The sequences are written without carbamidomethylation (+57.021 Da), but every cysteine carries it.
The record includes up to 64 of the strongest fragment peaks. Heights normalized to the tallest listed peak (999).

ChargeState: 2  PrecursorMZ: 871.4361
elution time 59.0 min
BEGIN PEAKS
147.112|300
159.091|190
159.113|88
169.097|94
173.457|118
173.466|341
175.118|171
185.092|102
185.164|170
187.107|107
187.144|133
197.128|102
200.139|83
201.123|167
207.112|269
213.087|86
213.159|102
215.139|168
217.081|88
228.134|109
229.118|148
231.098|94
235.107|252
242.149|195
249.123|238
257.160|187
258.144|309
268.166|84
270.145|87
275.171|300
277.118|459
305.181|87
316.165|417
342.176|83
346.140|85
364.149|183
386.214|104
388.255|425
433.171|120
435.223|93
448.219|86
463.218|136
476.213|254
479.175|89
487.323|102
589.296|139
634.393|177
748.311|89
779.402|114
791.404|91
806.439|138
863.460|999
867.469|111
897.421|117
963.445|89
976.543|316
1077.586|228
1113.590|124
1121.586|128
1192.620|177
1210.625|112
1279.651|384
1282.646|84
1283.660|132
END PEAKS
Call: VSFESDTIGGDFVIQK (0.99)
Formula: C78H120N18O27; Monoisotopic mass: 1740.8570 Da; Matched intensity: 68%; Bond coverage: 12 of 15; Precursor neutral mass: 1740.858 Da; Order not fixed by the main ion series: V1-S2, F3-E4, G10-D11
Peak identities: y(1) at 147.112, y(2) at 275.171, y(3) at 388.255, y(4) at 487.323, y(5) at 634.393, y(7) at 806.439, y(8) at 863.460, y(9) at 976.543, y(10) at 1077.586, y(11) at 1192.620, y(12) at 1279.651, b(2) at 187.107, b(4) at 463.218, y(2)-18 at 257.160, y(2)-17 at 258.144, b(2)-18 at 169.097, b(3)-18 at 316.165, b(7)-18 at 748.311, a(2) at 159.113, a(4) at 435.223, int. VI-28 at 185.164, int. TI-28 at 187.144, int. TI-18 at 197.128, int. SF-28 at 207.112, int. VI at 213.159, int. TI at 215.139, int. ES at 217.081, int. IGG at 228.134, int. SF at 235.107, int. IQ at 242.149, int. FE-28 at 249.123, int. FE at 277.118, int. SFE-18 at 346.140, int. SFE at 364.149, int. FESD at 479.175

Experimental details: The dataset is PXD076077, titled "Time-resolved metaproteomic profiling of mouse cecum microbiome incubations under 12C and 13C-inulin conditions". The sample was digested using trypsin. Data were collected with HCD fragmentation on Orbitrap Fusion.